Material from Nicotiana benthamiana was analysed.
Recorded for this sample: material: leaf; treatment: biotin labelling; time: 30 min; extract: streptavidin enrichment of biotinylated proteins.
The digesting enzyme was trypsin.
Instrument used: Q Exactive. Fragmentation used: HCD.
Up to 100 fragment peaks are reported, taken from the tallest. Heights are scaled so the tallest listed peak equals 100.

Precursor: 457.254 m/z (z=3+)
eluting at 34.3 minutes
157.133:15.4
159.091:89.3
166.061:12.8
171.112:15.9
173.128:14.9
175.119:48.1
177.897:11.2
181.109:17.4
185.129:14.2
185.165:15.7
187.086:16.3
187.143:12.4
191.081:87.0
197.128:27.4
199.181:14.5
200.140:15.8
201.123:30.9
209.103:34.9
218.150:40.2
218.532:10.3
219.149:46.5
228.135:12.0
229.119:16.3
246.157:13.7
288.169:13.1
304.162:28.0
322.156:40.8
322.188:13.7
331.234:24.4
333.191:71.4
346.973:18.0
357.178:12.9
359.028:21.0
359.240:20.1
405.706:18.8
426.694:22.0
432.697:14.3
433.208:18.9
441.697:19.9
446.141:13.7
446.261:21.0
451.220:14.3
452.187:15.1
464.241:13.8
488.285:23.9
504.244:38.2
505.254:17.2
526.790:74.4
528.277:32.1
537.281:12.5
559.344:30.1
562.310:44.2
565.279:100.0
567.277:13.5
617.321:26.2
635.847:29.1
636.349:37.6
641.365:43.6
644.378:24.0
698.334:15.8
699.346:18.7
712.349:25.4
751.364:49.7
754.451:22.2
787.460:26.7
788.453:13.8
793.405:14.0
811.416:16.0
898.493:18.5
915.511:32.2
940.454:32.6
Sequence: VFAHQDILDLAK
Confidence: 99%
Modified residues: none | Chemical formula: C63H100N16O18 | Intensity explained: 29% | Cleavages seen: 10 of 11 | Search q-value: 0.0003 | Measured neutral mass: 1368.740 Da | Residues the ladder does not order: A11-K12
Marked peaks: [(200.140, "y2-18"), (201.123, "y2-17"), (218.150, "y2"), (219.149, "a2"), (331.234, "y3"), (357.178, "QDI internal"), (446.261, "y4"), (452.187, "AHQD internal"), (526.790, "y9(2+)"), (559.344, "y5"), (562.310, "y10(2+)"), (635.847, "y11(2+)"), (636.349, "y11(2+) iso1"), (698.334, "b6"), (787.460, "y7"), (793.405, "b7-18"), (811.416, "b7"), (898.493, "y8-17"), (915.511, "y8")]